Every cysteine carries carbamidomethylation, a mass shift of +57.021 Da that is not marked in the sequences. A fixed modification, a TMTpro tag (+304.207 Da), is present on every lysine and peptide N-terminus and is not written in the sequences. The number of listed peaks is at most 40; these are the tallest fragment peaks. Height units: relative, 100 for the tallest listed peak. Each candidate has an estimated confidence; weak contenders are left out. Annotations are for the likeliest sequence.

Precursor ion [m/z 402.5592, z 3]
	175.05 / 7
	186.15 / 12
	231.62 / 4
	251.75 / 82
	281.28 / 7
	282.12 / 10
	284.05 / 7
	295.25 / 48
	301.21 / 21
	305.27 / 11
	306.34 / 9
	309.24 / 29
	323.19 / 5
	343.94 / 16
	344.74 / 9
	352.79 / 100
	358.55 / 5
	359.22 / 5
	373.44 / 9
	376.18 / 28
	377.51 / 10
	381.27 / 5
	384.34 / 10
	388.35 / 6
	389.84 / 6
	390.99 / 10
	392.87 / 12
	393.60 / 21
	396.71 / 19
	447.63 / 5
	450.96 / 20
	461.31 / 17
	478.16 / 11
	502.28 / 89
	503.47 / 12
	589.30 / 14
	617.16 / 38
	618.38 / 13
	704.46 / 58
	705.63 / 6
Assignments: {"175.05": "y1", "251.75": "y4++", "295.25": "b3++", "309.24": "y5++", "343.94": "b4-H2O++", "352.79": "b4++", "373.44": "y6++", "376.18": "a1", "388.35": "y3-NH3", "396.71": "p-H2O+++", "450.96": "b6++", "461.31": "b2", "502.28": "y4", "503.47": "y4 M+1", "589.30": "b3", "617.16": "y5", "704.46": "b4", "705.63": "b4 M+1"}
Proposed peptide: VGQDPVMR 98%
Calculated mass: 1204.6559 Da; Taxon: Mus musculus; Measured neutral mass: 1204.656 Da; Residues whose order the peaks leave open: V1-G2, P5-V6

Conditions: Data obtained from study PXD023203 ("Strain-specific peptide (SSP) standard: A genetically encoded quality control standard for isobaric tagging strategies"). The specimen is from Mus musculus. Recorded for this sample: material: liver; mixed channels: liver from 8 mouse strains (129S1/SvImJ, A/J, C57BL/6J, CAST/EiJ, NOD/ShiLtJ, NZO/HlLtJ, PWK/PhJ, WSB/EiJ). Digestion was done with trypsin. Mass spectrometer: Orbitrap Eclipse. Fragmentation method: CID. Fragment m/z values are accurate only to about 0.5.